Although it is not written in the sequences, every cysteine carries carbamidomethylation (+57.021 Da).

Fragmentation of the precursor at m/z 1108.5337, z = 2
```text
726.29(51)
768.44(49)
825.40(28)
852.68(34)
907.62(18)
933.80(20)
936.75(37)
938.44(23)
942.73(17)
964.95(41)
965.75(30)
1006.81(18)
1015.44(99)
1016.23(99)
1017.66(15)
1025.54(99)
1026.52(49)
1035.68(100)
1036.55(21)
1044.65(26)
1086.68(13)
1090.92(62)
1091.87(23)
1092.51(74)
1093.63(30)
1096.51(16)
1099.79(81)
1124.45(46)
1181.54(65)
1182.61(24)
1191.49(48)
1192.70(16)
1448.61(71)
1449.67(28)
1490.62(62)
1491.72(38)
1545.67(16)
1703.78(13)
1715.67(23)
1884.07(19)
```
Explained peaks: no assignments
Proposed peptide: no peptide assigned
Observed mass: 2215.053 Da

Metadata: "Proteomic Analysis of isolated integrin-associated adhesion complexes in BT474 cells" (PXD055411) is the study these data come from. The sample derives from Homo sapiens. Recorded for this sample: strain: BT474; material: isolated integrin-associated adhesion complexes. For these measurements the instrument was LTQ FT. Fragment tolerance: 0.5 m/z.